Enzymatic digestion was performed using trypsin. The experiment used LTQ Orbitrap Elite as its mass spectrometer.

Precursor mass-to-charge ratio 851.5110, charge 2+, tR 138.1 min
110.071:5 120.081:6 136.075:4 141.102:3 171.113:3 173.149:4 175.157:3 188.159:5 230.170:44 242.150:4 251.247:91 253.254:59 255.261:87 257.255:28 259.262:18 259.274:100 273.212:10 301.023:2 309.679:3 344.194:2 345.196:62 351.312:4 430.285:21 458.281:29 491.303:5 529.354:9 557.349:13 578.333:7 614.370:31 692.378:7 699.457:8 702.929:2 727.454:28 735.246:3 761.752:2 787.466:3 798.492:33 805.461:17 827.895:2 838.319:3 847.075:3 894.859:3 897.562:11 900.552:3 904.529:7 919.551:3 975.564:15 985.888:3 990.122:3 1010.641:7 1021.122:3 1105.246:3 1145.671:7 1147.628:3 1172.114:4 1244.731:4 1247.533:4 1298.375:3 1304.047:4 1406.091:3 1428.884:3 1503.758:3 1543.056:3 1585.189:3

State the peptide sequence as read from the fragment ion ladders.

For precursor m/z 851.5110 and charge 2+: neutral mass 1701.007 Da.

y series from the C-terminal end, starting value H2O + H+ (19.018):
y2 491.303: +472.285 = maybe D + K(+229.16); order not shown
y3 578.333: +87.030 = S
y4 692.378: +114.045 = N
y5 805.461: +113.083 = L/I
y6 904.529: +99.068 = V
y7 975.564: +71.035 = A
y9 1145.671: +170.107 = maybe A + V, or G + L/I; order not shown
y10 1244.731: +99.060 = V
End of the y ladder to MH+: 457.28 = maybe D + L/I, or E + V, after taking off the terminal +229.16; order not shown

b series | from N-terminus | start H+ (1.007):
b1 345.196: +344.189 = D with the terminal +229.16
b2 458.281: +113.085 = L/I
b3 557.349: +99.068 = V
b4 614.370: +57.021 = G
b5 727.454: +113.084 = L/I
b6 798.492: +71.038 = A
b7 897.562: +99.070 = V
b8 1010.641: +113.079 = L/I

So far the sequence reads [+229.1629]-DLVGLAVLNS{472.285}, with masses in place of the unread parts. Each L may be isoleucine.

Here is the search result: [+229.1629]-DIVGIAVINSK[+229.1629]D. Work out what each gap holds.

The gap of 472.285 is K[+229.1629]D, calculated 472.285.
The whole peptide comes to 1701.008 Da, against 1701.007 measured.

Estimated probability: 0.99
Ions assigned: 491.303 (y2); 578.333 (y3); 692.378 (y4); 805.461 (y5); 904.529 (y6); 975.564 (y7); 1145.671 (y9); 1244.731 (y10); 345.196 (b1); 458.281 (b2); 557.349 (b3); 614.370 (b4); 727.454 (b5); 798.492 (b6); 897.562 (b7); 1010.641 (b8); 430.285 (a2); 529.354 (a3); 699.457 (a5); 242.150 (internal GIA); 230.170 (tag ion)